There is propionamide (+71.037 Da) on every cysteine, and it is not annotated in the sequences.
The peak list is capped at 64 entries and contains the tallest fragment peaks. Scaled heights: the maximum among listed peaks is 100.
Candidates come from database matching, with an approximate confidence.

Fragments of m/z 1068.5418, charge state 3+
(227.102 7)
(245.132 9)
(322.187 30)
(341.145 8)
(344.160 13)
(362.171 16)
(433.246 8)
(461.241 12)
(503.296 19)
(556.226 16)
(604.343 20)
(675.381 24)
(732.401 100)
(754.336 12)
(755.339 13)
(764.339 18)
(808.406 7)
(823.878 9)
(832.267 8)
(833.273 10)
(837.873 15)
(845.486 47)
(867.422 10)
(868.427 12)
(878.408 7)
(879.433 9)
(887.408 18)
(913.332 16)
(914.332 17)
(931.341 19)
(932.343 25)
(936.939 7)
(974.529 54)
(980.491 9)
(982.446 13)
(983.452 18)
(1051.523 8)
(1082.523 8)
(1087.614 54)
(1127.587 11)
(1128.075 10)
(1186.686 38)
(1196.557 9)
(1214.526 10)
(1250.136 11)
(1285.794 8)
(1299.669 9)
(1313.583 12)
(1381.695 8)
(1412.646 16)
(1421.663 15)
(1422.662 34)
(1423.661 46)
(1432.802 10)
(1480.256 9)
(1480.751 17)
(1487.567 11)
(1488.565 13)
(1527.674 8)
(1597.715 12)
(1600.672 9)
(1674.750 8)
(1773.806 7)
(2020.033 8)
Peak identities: 503.296 (y(5)), 604.343 (y(6)), 675.381 (y(7)), 732.401 (y(8)), 845.486 (y(9)), 974.529 (y(10)), 1087.614 (y(11)), 1186.686 (y(12)), 1432.802 (y(14)), 2020.033 (y(20)), 1127.587 (y(22)²⁺), 1250.136 (y(25)²⁺), 1299.669 (y(26)²⁺), 1480.256 (y(29)²⁺), 245.132 (b(2)), 344.160 (int(PTY-H2O)), 362.171 (int(PTY)), 461.241 (int(PTYV)), 1480.751 (y(29)²⁺ M+1)
Leading candidate: MLPTYVGSTPHGTEQGDFVVLELGATGASLR - strong, 90%
Modified residues: none
Mass error: +2.1 ppm
Share of listed intensity explained: 45%
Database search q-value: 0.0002
Source protein: Hexokinase-3 (HK3, P52790)
Position in protein: 74-104
Organism: Homo sapiens
Precursor neutral mass: 3202.604 Da
Order taken from the database: M1-L2, P3-Y5, G7-T9, P10-H11, G12-D17, F18-V19, G27-R31

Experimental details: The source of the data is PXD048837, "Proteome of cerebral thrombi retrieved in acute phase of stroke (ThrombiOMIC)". Derived from Homo sapiens. Sample details: material: cerebral thrombus; clinical group: acute ischemic stroke with large vessel occlusion; treatment: mechanical thrombectomy; extract: gel portion 130-40 kDa, in-gel tryptic digest. Digestion: trypsin. MS instrument: Q Exactive | fragmentation: HCD.